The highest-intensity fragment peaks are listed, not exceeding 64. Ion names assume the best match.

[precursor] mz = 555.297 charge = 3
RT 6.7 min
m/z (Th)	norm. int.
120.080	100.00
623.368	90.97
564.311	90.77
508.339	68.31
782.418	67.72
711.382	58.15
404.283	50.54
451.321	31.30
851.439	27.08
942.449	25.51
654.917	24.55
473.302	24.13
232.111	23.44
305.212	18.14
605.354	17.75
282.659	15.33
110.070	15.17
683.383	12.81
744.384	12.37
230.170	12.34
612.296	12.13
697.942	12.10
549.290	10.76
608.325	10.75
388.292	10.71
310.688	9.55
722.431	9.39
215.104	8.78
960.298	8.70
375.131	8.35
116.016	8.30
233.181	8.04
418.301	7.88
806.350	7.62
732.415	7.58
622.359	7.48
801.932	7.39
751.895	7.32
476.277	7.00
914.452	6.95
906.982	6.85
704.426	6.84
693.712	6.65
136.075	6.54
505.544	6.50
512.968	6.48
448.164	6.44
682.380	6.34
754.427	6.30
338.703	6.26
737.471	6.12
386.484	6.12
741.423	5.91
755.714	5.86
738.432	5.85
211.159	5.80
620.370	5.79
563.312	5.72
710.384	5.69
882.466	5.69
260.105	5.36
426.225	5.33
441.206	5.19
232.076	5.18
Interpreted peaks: 451.321: y1, 508.339: y2, 623.368: y3, 722.431: y4, 882.466: y5, 404.283: b1, 564.311: b2, 711.382: b3, 782.418: b4, 942.449: b5, 605.354: y3-H2O, 704.426: y4-H2O, 683.383: a3, 754.427: a4, 914.452: a5, 549.290: prec-H2O(3+), 215.104: int(VD), 232.076: int(AC[Carbamidomethyl]), 232.111: int(C[Carbamidomethyl]V-CO), 260.105: int(C[Carbamidomethyl]V), 375.131: int(C[Carbamidomethyl]VD), 120.080: imm F, 305.212: cleaved tag
Assignment: [TMTpro]-VC[Carbamidomethyl]FAC[Carbamidomethyl]VDGK[TMTpro]
Certainty: confident
Close rivals: none
PTMs: a TMTpro tag on the N-terminus, carbamidomethylation on C2, carbamidomethylation on C5 and a TMTpro tag on K9 | Calculated mass: 1662.8719 Da | Share of listed intensity explained: 66% | Bonds covered: 8 of 8 | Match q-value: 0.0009 | Taxon: Homo sapiens | Neutral mass: 1662.869 Da | Order not fixed by the main ion series: none

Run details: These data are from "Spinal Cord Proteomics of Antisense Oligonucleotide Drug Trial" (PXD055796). The sample comes from Homo sapiens. Experimental condition: run type: fraction series; material: spinal cord tissue; extract: high-pH reversed-phase peptide fraction; fraction: 05. Proteolytic enzyme: trypsin. Run on Orbitrap Astral, fragmented with HCD.